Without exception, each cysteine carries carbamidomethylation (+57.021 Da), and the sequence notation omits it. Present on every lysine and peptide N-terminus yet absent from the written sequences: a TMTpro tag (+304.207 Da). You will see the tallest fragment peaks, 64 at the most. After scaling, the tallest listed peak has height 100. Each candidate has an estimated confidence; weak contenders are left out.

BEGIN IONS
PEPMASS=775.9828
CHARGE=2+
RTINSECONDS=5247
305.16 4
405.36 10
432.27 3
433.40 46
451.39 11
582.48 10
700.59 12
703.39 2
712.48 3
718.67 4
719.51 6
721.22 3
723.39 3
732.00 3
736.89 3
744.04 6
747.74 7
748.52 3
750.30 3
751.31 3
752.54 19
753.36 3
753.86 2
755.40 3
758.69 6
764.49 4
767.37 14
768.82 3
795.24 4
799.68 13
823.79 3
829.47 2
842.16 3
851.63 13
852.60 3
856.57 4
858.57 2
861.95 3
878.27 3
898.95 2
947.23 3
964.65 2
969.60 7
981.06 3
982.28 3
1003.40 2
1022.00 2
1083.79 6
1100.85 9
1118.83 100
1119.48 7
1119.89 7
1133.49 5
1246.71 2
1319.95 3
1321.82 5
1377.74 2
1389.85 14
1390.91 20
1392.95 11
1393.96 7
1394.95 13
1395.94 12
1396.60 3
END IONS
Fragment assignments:
ion	m/z
y1 +K	451.39
y2 +M	582.48
y4 +GL	752.54
y5 +V	851.63
y6 +I	964.65
y8 +PG	1118.83
b1 +Q	433.40
b4 +PGI	700.59
b5 +V	799.68
b6 +G	856.57
b7 +L	969.60
b8 +M	1100.85
b8-NH3	1083.79
a1	405.36
prec-H2O++	767.37
y4 13C	753.36
y5 13C	852.60
ID: QPGIVGLMK [99%]
Theoretical neutral mass: 1549.9511 Da
Precursor error: -0.0 ppm
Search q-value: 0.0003
Protein: Thymocyte nuclear protein 1 (Thyn1, Q91YJ3)

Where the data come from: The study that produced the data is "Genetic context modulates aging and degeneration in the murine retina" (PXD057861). Sample species: Mus musculus. Cleaved with trypsin. Measured on Orbitrap Eclipse (CID). Fragment masses are of low resolution, good to about 0.5 m/z.